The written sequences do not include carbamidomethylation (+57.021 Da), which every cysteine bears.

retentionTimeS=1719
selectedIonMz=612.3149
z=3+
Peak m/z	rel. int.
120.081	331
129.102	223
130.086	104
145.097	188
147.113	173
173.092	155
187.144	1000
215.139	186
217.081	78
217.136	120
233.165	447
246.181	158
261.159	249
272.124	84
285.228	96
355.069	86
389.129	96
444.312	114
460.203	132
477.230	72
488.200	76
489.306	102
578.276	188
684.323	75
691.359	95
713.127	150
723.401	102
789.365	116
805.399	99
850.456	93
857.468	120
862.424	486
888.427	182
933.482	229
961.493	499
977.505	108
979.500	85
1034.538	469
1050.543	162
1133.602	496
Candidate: TLTDDGVVTSEEVKDVK 90%
Molecular formula: C77H131N19O32; Protein: 2-oxoglutarate dehydrogenase, mitochondrial (LOC408286, A0A7M7MPY4); Location: 558-574
Matched peaks: 147.113 [y1] | 246.181 [y2] | 489.306 [y4] | 933.482 [y8] | 1034.538 [y9] | 1133.602 [y10] | 215.139 [b2] | 129.102 [y1-H2O] | 130.086 [y1-NH3] | 684.323 [b7-H2O] | 187.144 [a2] | 272.124 [internal-DGV] | 389.129 [internal-TDDG]

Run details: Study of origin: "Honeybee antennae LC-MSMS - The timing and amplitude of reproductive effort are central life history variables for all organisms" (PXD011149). The analysed material came from Apis mellifera. The digesting enzyme was trypsin. Measurements were performed with Q Exactive as the instrument.